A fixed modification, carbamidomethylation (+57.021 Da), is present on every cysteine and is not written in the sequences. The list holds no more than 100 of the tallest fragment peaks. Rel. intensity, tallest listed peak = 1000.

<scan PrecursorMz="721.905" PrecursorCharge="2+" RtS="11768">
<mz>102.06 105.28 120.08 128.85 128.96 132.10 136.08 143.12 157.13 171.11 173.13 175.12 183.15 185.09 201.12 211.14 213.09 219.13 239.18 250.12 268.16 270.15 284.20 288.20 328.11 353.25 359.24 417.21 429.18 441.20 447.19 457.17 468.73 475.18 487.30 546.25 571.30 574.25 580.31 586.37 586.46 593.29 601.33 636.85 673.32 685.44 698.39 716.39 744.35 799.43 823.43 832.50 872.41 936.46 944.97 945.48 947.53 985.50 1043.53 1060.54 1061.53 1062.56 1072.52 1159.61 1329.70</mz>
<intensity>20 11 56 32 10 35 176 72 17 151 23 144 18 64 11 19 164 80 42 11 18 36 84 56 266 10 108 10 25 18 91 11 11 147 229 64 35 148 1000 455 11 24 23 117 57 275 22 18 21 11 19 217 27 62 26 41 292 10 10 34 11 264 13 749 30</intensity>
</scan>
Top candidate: LGLPDDFVVQAIR
P(correct): 99%
Chemical formula: C66H107N17O19
Theoretical neutral mass: 1441.7929 Da
Matched intensity: 82%
Neutral mass: 1441.795 Da
Fragment assignments: 120.08 [immonium F] | 143.12 [a2] | 171.11 [b2] | 175.12 [y1] | 183.15 [internal LP-CO] | 185.09 [internal PD-CO] | 211.14 [internal LP] | 213.09 [internal PD] | 268.16 [internal GLP] | 284.20 [b3] | 288.20 [y2] | 328.11 [internal PDD] | 359.24 [y3] | 441.20 [internal LPDD] | 475.18 [internal PDDF] | 487.30 [y4] | 571.30 [y10-H2O^2+] | 574.25 [internal PDDFV] | 580.31 [y10^2+] | 586.37 [y5] | 593.29 [b6-H2O] | 636.85 [y11^2+] | 673.32 [internal PDDFVV] | 685.44 [y6] | 832.50 [y7] | 947.53 [y8] | 1062.56 [y9] | 1159.61 [y10]

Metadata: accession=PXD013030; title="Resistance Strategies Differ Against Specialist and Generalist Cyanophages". The sample: organism: Synechococcus; treatment: cyanophage infection. The protein sample was treated with trypsin for digestion. Instrument: Q Exactive, HCD.